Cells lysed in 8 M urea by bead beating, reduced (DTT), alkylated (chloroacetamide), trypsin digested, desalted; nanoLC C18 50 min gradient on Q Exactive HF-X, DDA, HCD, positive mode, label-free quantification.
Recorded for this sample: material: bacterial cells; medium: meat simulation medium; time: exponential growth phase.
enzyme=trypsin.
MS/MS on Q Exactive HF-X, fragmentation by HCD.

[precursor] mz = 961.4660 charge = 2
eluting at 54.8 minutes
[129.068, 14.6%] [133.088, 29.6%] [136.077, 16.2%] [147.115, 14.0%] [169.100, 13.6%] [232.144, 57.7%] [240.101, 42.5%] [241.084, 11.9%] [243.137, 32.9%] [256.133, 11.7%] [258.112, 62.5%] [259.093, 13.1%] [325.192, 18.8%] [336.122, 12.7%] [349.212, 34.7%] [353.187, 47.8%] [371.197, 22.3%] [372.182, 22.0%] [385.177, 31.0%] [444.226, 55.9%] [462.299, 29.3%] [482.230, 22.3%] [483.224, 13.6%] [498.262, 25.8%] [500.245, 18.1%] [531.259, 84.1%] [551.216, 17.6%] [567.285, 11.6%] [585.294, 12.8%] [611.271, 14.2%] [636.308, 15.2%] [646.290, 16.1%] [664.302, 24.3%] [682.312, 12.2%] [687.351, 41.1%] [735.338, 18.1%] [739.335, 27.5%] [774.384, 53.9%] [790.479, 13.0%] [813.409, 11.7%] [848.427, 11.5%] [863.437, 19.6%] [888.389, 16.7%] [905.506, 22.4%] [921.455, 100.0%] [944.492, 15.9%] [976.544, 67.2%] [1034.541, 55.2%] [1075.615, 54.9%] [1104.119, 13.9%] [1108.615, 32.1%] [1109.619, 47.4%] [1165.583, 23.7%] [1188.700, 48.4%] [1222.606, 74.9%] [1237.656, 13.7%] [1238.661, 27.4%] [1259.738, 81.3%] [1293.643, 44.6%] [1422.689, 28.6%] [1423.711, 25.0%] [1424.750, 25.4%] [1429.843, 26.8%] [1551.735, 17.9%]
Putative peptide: EQLEEAGMIFSGVSPDGR (confidence 0.99)
Calculated monoisotopic mass: 1920.8887 Da | Precursor error: +14.9 ppm | Intensity explained: 52% | Bonds covered: 13 of 17 | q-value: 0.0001 | Organism: Brochothrix thermosphacta | Precursor neutral mass: 1920.917 Da | Order not shown by the fragments: E1-Q2, G12-V13, P15-D16, G17-R18
Identified fragments: {"921.455": "y9", "531.259": "y5", "1222.606": "y12", "258.112": "b2", "232.144": "y2", "444.226": "y4", "1034.541": "y10", "774.384": "y8", "353.187": "b3-H2O", "1293.643": "y13", "240.101": "b2-H2O", "687.351": "y7", "243.137": "internal LE", "1422.689": "y14", "739.335": "b7-H2O", "1165.583": "y11", "482.230": "b4-H2O", "371.197": "b3", "372.182": "internal LEE", "500.245": "b4", "1551.735": "y15", "888.389": "b8", "129.068": "internal AG", "611.271": "b5-H2O", "682.312": "b6-H2O", "241.084": "b2-NH3"}
Apparently also in the isolation window: GYDSAGIALVADQTVITTK (2+), giving y1 147.115, b3 336.122, y3 349.212, y4 462.299, b6 551.216, b7 664.302, b8 735.338, y7 790.479, b9 848.427, y8 905.506, y9 976.544, y10 1075.615, y11 1188.700, y12 1259.738, y14 1429.843